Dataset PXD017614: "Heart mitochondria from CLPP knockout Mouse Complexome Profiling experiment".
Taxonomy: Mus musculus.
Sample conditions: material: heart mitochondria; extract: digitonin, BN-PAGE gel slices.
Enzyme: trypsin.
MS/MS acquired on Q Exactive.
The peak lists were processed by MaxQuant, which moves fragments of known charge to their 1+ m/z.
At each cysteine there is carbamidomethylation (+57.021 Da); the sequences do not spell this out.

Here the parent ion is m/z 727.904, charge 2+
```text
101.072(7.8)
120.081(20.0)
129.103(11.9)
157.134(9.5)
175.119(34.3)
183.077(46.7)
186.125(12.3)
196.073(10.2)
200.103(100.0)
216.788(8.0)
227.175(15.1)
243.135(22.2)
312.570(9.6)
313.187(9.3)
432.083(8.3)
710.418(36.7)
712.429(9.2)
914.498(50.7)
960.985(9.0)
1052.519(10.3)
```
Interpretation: AQLEVGFPPVLER [probable]
PTMs: none
Formula: C67H107N17O19
Calculated mass: 1453.7929 Da
Bonds covered: 4 of 12
Source protein: Coenzyme Q-binding protein COQ10 homolog B, mitochondrial (Coq10a, E9Q3H6)
Position in protein: 144-156
Organism: Mus musculus
Precursor neutral mass: 1453.793 Da
Ion assignments:
```text
101.072(7.8) (Imm-Q)
120.081(20.0) (Imm-F)
129.103(11.9) (?)
157.134(9.5) (?)
175.119(34.3) (y1+)
183.077(46.7) (b2-NH3+)
186.125(12.3) (?)
196.073(10.2) (?)
200.103(100.0) (b2+)
216.788(8.0) (?)
227.175(15.1) (?)
243.135(22.2) (internal LE)
312.570(9.6) (?)
313.187(9.3) (b3+)
432.083(8.3) (?)
710.418(36.7) (y6+)
712.429(9.2) (?)
914.498(50.7) (?)
960.985(9.0) (?)
1052.519(10.3) (?)
```